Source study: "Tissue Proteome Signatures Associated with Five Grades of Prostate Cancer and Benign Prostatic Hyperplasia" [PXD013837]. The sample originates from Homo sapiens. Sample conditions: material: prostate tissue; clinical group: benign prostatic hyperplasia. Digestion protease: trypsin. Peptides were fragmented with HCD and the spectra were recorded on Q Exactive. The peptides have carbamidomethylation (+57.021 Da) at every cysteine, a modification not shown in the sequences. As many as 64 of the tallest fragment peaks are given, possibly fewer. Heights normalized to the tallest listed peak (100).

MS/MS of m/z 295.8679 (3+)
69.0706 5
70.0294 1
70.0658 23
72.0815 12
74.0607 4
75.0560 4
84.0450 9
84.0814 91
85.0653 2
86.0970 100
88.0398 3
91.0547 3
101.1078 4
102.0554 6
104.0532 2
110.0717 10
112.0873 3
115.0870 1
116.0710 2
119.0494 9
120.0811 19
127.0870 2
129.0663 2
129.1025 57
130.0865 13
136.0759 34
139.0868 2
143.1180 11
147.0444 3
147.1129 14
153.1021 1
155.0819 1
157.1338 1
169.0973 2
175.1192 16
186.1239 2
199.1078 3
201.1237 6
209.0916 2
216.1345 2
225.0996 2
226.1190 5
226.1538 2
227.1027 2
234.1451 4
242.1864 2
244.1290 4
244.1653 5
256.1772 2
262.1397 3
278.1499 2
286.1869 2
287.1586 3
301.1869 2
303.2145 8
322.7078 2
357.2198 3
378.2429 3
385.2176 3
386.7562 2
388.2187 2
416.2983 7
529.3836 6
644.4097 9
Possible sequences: {"IKDLLRK": 0.45, "LKDILRK": 0.45, "LKDIIKR": 0.05}
Ion assignments for the first candidate: 74.0607 y_1^2+; 84.0814 imm. K-17; 86.0970 imm. L/I; 88.0398 imm. D; 101.1078 imm. K; 112.0873 imm. R-17; 129.1025 y_1-18; 130.0865 y_1-17; 147.1129 y_1; 242.1864 b_2; 286.1869 y_2-17; 303.2145 y_2; 322.7078 y_5^2+; 378.2429 y_6-17^2+; 386.7562 y_6^2+; 416.2983 y_3; 529.3836 y_4; 644.4097 y_5